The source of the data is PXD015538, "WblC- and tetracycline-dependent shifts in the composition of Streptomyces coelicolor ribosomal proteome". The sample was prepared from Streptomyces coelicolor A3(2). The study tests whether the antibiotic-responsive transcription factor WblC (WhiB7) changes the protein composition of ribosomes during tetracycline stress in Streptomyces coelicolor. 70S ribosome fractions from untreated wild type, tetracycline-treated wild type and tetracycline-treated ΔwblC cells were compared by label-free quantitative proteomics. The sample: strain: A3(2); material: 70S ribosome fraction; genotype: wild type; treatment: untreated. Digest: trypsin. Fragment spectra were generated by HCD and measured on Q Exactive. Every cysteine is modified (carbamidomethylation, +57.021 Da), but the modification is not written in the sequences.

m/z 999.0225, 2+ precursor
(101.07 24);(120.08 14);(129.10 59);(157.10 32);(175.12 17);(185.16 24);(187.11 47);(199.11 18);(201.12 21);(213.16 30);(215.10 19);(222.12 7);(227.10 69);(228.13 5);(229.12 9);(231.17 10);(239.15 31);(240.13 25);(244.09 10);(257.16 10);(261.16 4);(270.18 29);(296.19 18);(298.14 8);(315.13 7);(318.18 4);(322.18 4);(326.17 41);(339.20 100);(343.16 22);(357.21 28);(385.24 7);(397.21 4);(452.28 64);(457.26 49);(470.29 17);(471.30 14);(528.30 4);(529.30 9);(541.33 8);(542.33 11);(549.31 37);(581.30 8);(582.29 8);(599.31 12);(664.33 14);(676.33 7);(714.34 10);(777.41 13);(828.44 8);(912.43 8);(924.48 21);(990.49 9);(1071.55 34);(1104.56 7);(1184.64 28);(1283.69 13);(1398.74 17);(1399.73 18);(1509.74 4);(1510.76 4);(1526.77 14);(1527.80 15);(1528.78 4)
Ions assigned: y1 (175.12), y2 (322.18), y4 (549.31), y5 (664.33), y6 (777.41), y7 (924.48), y8 (1071.55), y9 (1184.64), y10 (1283.69), y11 (1398.74), y12 (1526.77), b2 (215.10), b3 (343.16), b5 (599.31), b6 (714.34), y12-NH3 (1509.74), b5-H2O (581.30), b5-NH3 (582.29), a2 (187.11), precursor-NH3^2+ (990.49), Imm-Q (101.07), Imm-F (120.08)
Match: DVQKQDVLFFIDNIFR
ID confidence: almost certain, 99%
PTMs: none | Molecular formula: C93H141N23O26 | Calculated monoisotopic mass: 1996.0418 Da | Precursor error: -5.7 ppm | Bond coverage: 13 of 15 | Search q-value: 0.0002 | Source protein: ATP synthase subunit beta (atpD, P0A300) | Species: Streptomyces coelicolor | Precursor neutral mass: 1996.030 Da | Order taken from the database: D1-V2, N13-I14